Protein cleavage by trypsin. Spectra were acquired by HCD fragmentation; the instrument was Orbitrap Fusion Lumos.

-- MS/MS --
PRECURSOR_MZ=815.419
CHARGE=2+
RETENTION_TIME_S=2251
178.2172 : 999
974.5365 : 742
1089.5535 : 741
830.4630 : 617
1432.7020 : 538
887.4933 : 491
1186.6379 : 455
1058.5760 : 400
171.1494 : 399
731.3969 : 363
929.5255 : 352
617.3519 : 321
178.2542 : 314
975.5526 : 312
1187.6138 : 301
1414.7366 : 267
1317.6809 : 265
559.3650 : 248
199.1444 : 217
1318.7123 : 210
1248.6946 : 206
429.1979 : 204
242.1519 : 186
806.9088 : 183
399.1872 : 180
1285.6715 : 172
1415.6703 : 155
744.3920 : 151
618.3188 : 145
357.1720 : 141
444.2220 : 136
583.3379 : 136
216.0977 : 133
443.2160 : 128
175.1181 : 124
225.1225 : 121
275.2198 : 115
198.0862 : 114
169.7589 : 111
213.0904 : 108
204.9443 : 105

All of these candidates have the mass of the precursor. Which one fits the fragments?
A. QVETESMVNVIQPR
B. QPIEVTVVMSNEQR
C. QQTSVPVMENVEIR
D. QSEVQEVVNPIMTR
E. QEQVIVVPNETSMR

Answer: D

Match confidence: 0.99
Ions assigned: 830.4630 (y7), 1186.6379 (y10), 1058.5760 (y9), 731.3969 (y6), 929.5255 (y8), 617.3519 (y5), 1414.7366 (y12), 806.9088 (prec-NH3^2), 1285.6715 (y11), 216.0977 (b2), 175.1181 (y1), 198.0862 (b2-H2O)